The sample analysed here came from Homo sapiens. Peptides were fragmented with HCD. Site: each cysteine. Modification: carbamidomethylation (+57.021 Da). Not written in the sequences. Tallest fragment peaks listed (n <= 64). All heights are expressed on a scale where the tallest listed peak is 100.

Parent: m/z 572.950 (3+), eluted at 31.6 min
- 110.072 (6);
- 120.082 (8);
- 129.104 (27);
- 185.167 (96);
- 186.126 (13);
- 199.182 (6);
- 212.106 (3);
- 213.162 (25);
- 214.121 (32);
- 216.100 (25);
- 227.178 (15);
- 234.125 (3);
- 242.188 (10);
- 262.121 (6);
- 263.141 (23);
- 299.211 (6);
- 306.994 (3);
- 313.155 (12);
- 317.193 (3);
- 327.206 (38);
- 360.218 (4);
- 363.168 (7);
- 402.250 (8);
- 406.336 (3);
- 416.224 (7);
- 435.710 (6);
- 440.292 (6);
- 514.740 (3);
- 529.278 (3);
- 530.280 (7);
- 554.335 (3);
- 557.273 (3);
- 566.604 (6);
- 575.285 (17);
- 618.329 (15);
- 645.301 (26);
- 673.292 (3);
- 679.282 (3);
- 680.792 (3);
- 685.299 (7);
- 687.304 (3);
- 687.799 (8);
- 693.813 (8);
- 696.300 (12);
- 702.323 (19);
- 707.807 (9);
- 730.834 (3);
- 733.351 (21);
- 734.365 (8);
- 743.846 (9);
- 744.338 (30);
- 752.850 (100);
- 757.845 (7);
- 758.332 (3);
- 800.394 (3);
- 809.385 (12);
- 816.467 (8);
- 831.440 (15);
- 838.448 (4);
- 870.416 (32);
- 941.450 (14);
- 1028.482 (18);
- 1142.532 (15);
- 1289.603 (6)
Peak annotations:
y3	402.250
y5	618.329
y6	733.351
y7	870.416
y7^2	435.710
y8	941.450
y9	1028.482
y9^2	514.740
y10	1142.532
y11	1289.603
y11^2	645.301
y12^2	702.323
y13^2	752.850
y14^2	809.385
b2	213.162
y12-17^2	693.813
y13-18^2	743.846
y13-17^2	744.338
y14-18^2	800.394
a2	185.167
internal TN	216.100
internal NF-28	234.125
internal NF	262.121
internal TNF	363.168
Imm-H	110.072
Imm-F	120.082
Peptide candidates:
* VITNFNSAHDTDRNL, probability 99%
Mods: none
Molecular formula: C72H113N23O26
Calculated mass: 1715.8227 Da
Bonds covered: 11 of 14
From protein: Protein-glutamine gamma-glutamyltransferase E (TGM3, Q08188)
Species: Homo sapiens
Order not shown by the fragments: T11-D12, R13-L15